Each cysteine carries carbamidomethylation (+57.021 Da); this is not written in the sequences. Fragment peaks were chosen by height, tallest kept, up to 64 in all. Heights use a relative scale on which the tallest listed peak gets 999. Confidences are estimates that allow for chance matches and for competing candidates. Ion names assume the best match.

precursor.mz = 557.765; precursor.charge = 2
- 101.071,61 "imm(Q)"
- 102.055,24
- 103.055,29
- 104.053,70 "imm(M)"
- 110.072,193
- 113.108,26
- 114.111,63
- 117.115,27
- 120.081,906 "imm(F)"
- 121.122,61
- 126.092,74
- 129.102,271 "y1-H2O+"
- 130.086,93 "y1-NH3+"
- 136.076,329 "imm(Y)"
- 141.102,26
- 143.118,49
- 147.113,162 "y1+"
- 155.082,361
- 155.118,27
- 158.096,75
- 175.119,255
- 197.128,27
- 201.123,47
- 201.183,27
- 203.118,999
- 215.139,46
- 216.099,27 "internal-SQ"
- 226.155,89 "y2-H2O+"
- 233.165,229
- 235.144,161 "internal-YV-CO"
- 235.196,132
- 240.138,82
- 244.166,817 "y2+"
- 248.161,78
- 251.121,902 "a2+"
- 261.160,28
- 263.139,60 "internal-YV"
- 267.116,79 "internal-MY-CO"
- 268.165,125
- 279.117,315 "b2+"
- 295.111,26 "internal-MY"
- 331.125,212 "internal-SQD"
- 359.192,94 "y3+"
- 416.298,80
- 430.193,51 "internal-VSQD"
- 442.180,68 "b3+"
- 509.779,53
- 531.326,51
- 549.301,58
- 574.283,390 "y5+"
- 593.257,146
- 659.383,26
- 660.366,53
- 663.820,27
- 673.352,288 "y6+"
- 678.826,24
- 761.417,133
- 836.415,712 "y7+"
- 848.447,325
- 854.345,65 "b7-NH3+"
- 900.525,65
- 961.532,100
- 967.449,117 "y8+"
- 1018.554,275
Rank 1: FMYVSQDPK - 99%
Elemental formula: C51H75N11O15S
Explained intensity: 58%
Protein: Trifunctional enzyme subunit beta, mitochondrial (HADHB, P55084)
Precursor neutral mass: 1113.515 Da

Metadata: The sample was prepared from Homo sapiens. Precursors were fragmented using HCD.